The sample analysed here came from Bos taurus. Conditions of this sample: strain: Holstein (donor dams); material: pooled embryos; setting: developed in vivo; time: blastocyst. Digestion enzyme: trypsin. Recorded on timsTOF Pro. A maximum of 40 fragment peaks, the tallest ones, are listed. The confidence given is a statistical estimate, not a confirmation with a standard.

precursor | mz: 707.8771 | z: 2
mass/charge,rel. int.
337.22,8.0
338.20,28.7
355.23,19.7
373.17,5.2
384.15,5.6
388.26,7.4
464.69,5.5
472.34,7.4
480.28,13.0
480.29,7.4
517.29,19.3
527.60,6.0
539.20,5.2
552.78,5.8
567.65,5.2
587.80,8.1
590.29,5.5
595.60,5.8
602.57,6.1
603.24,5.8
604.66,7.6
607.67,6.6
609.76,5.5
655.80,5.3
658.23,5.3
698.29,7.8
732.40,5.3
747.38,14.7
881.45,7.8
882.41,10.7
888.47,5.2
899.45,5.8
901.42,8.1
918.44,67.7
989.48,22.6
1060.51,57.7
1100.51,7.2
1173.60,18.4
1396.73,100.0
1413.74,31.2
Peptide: QLIAAGNTEELQK - 99%
Modified residues: none | Elemental formula: C60H103N17O22 | Theoretical neutral mass: 1413.7464 Da | Precursor error: -4.7 ppm | Share of listed intensity explained: 49% | Bonds covered: 7 of 12 | Organism: Bos taurus | Order not shown by the fragments: Q1-L2, G6-N7, T8-E9, L11-K13
Fragment ions:
b3-H2O	337.22
b3-NH3	338.20
b3	355.23
y3	388.26
b5-NH3	480.28
y4	517.29
y6	747.38
y8-NH3	901.42
y8	918.44
y9	989.48
y10	1060.51
y11	1173.60